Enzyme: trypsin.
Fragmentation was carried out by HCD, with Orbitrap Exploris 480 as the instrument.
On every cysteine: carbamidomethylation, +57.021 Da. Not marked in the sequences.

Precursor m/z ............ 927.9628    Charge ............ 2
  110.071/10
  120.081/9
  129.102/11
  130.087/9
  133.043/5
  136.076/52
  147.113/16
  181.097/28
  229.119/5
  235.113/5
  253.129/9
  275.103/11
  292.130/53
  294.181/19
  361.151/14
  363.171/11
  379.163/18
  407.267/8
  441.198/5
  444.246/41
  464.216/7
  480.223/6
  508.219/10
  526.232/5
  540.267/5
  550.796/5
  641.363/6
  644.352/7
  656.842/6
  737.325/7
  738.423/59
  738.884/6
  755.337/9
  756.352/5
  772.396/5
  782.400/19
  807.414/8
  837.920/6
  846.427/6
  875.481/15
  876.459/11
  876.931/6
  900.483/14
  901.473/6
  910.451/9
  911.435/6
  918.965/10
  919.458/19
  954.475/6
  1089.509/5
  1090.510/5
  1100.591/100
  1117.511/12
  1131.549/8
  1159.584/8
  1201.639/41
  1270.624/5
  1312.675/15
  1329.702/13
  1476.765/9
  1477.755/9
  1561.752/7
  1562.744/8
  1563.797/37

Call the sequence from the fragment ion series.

The precursor ion at m/z 927.9628 carries charge 2+, so its neutral mass is 1853.911 Da.

We read the y series from the C-terminus, starting from water plus a proton (19.018):
y1 147.113: +128.095 = K
y2 294.181: +147.068 = F
y3 407.267: +113.086 = L/I
y5 641.363: +234.096 = a gap, perhaps A + Y, or F + S, or H + P
y6 738.423: +97.060 = P
y7 875.481: +137.058 = H
y9 1100.591: +225.110 = a gap, perhaps P + Q
y10 1201.639: +101.048 = T
y11 1329.702: +128.063 = Q
y12 1476.765: +147.063 = F
y13 1563.797: +87.032 = S
Mass difference, last y ion to MH+: 291.12 = a gap, perhaps Q + Y

b ladder, read from the N-terminal end, beginning with a proton (1.007):
b2 292.130: +291.123 = a gap, perhaps Q + Y
b3 379.163: +87.033 = S
b4 526.232: +147.069 = F
b6 755.337: +229.105 = a gap, perhaps Q + T
b 1117.511: +362.174 = residues left unassigned
b 1561.752: +444.241 = residues left unassigned
Between the last b ion and the whole peptide (MH+ - H2O): 275.16 = a gap, perhaps F + K

That gives [291.123]SFQT[225.110]HP[234.096]LFK; these steps do not settle the rest. Leu and Ile weigh the same, so both are written L.

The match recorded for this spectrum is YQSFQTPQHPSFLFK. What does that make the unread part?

291.123 = YQ (calculated 291.122)
225.110 = PQ (calculated 225.111)
234.096 = SF (calculated 234.100)
Whole peptide: calculated 1853.910 Da, measured 1853.911.

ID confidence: confident
Fragment ions: imm H at 110.07, imm F at 120.08, y1-H2O at 129.10, y1-NH3 at 130.09, imm Y at 136.08, y1 at 147.11, b2-NH3 at 275.10, b2 at 292.13, y2 at 294.18, b3-H2O at 361.15, b3 at 379.16, y3 at 407.27, internal-SFQT at 464.22, b4-H2O at 508.22, b4 at 526.23, y9^2 at 550.80, y5 at 641.36, y11-NH3^2 at 656.84, b6-H2O at 737.33, y6 at 738.42, y12^2 at 738.88, b6 at 755.34, y13^2 at 782.40, y14-NH3^2 at 837.92, y14^2 at 846.43, y7 at 875.48, precursor-H2O^2 at 918.97, precursor-NH3^2 at 919.46, a9 at 1089.51, a9 iso1 at 1090.51, y9 at 1100.59, b9 at 1117.51, y10 at 1201.64, y11-NH3 at 1312.68, y11 at 1329.70, y12 at 1476.77, b13 at 1561.75, b13 iso1 at 1562.74, y13 at 1563.80